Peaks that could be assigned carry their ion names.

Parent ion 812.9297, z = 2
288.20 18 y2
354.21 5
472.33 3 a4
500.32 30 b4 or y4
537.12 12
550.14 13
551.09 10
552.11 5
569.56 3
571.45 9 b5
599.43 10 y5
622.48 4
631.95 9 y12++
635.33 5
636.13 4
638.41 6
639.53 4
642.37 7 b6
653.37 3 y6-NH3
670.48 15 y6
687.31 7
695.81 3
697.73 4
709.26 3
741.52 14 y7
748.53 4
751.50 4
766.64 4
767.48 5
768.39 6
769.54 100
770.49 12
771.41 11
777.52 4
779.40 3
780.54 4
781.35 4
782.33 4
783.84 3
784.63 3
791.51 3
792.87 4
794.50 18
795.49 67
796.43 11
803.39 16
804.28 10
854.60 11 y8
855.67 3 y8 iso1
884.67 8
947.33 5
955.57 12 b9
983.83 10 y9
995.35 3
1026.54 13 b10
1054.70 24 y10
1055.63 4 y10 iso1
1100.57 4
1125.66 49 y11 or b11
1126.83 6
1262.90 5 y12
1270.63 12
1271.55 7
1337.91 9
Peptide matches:
1. YAQHAAELAAVPDLR (99%)
Formula: C72H113N21O22
Precursor mass error: +4.9 ppm
Share of listed intensity explained: 36%
Cleavages seen: 8 of 14
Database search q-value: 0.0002
Observed mass: 1623.845 Da
Residues whose order the peaks leave open: Y1-Q3, H4-A5, V11-D13, L14-R15

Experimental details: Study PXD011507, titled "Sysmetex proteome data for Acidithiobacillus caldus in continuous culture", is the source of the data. The sample was obtained from Acidithiobacillus caldus. Sample details: strain: DSM 8584; genome: GCF_000175575.2; setting: axenic continuous culture, 38 °C; medium: Mackintosh basal salt medium with 5 mM potassium tetrathionate, pH 2.0. Protease for the digest: trypsin. Acquisition: CID on LTQ Orbitrap Elite. Fragment masses are of low resolution, good to about 0.5 m/z.